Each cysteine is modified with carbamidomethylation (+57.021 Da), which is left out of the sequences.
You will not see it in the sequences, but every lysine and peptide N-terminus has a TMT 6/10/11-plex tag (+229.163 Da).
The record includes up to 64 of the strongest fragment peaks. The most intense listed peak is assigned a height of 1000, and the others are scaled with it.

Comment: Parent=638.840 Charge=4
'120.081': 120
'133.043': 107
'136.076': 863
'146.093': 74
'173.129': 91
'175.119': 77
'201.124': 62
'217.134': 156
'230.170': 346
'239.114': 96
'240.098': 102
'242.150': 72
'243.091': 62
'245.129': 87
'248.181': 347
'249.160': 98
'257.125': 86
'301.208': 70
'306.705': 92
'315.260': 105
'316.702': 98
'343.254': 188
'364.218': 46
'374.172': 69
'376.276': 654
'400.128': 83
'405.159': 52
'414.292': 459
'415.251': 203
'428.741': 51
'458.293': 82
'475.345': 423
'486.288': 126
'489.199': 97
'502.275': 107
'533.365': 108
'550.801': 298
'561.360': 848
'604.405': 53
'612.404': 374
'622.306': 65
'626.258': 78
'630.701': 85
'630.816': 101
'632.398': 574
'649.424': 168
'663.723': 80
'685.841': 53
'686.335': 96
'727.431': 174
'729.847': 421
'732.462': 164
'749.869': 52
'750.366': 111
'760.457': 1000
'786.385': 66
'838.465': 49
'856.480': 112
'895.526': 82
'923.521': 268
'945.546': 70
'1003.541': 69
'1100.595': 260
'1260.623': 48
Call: IAFAQYLQQCPFEDHVK, 0.99
Molecular formula: C112[13C]8H180N26[15N]2O31S | Cleavages seen: 14 of 16 | Order taken from the database: L7-Q9
Peak annotations:
120.081  imm. F
133.043  imm. C(cam)
136.076  imm. Y
217.134  internal PF-28
230.170  whole tag
242.150  internal LQ
245.129  internal PF
257.125  internal QQ
306.705  y3(2+)
315.260  a1
343.254  b1
364.218  y4(2+)
374.172  internal PFE
376.276  y1
405.159  internal CPF
414.292  b2
428.741  y5(2+)
475.345  y2
489.199  internal PFED
502.275  y6(2+)
533.365  a3
550.801  y7(2+)
561.360  b3
604.405  a4
612.404  y3
622.306  y8-17(2+)
626.258  internal PFEDH
630.816  y8(2+)
632.398  b4
685.841  y9-18(2+)
686.335  y9-17(2+)
727.431  y4
732.462  a5
749.869  y10-18(2+)
750.366  y10-17(2+)
760.457  b5
838.465  y5-18
856.480  y5
895.526  a6
923.521  b6
1003.541  y6
1100.595  y7
1260.623  y8

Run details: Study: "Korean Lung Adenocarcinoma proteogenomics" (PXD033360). The biological source of the sample is Homo sapiens. Proteins were cut into peptides with trypsin. The instrument was Q Exactive, and the fragmentation method was HCD.